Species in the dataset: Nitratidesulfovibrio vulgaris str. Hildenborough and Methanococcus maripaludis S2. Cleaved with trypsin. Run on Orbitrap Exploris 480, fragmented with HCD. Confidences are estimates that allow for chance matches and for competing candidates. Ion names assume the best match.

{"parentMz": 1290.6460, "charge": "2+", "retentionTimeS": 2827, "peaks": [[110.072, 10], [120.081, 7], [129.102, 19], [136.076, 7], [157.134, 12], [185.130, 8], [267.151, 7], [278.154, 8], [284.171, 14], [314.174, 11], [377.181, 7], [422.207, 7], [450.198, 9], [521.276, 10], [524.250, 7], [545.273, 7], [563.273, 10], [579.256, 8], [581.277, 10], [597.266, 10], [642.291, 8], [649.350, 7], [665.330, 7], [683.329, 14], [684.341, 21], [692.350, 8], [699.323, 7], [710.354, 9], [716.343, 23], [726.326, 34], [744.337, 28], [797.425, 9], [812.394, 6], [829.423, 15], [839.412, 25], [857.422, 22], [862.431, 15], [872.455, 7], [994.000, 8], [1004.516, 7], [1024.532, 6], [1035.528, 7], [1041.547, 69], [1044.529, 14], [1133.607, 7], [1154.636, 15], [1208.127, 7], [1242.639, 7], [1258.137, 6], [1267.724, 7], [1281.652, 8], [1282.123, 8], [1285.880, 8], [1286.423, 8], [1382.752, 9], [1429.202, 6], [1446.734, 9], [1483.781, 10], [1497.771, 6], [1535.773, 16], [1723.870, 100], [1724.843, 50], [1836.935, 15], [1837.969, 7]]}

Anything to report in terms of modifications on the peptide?
The answer is no.

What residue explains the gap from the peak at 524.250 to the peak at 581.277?
Gap: 57.027 | Match: glycine (G) | Residue mass: 57.021

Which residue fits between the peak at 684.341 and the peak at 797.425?
Difference 113.084, in line with leucine or isoleucine (L/I) (residue mass 113.084).

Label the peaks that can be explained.
120.081 imm(F) | 129.102 y(1)-H2O | 136.076 imm(Y) | 267.151 a(2) | 278.154 y(2) | 377.181 int FTGA | 521.276 y(4) | 524.250 b(5) | 581.277 b(6) | 683.329 int PEDDIL | 684.341 y(5) | 716.343 a(7) | 726.326 b(7)-H2O | 744.337 b(7) | 797.425 y(6) | 829.423 a(8) | 839.412 b(8)-H2O | 857.422 b(8) | 862.431 y(14)++ | 1041.547 y(8) | 1154.636 y(9) | 1267.724 y(10) | 1282.123 p-NH3++ | 1382.752 y(11) | 1497.771 y(12) | 1723.870 y(14) | 1836.935 y(15)

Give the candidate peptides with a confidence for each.
FFTGAGYIPEDDILPFIYKDMK (almost certain, 99%)

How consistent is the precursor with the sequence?
The calculated m/z is 1290.6402, so the error is +4.5 ppm.